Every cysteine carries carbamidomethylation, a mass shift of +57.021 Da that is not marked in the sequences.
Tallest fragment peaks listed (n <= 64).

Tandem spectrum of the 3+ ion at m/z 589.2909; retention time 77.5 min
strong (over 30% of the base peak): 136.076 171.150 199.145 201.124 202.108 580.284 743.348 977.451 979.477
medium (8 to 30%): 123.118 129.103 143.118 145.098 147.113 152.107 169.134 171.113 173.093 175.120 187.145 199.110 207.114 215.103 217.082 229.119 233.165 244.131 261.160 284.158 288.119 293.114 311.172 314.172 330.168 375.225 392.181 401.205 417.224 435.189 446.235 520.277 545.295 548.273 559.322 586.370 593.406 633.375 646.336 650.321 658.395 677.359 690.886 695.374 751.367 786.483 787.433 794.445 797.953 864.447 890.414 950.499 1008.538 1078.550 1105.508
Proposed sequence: IFTDAIQSFYYNQR
Estimated probability: 0.99
Calculated mass: 1764.8471 Da
Organism: Ectocarpus siliculosus
Assigned peaks:
m/z 136.076: Y immonium
m/z 743.348: y5+
m/z 580.284: y4+
m/z 977.451: y7+
m/z 233.165: a2+
m/z 548.273: b5+
m/z 175.120: y1+
m/z 288.119: internal TDA
m/z 417.224: y3+
m/z 890.414: y6+
m/z 435.189: internal FTDA
m/z 261.160: b2+
m/z 1105.508: y8+
m/z 401.205: internal TDAI
m/z 520.277: a5+

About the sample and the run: In terms of species, the sample is from Ectocarpus siliculosus. Sample details: strain: Ec32; material: histones from isolated nuclei; extract: acid-extracted histones, SDS-PAGE gel band, protease digest. Digestion was done with trypsin. The mass spectrometer used was Q Exactive HF-X, with HCD as the fragmentation method.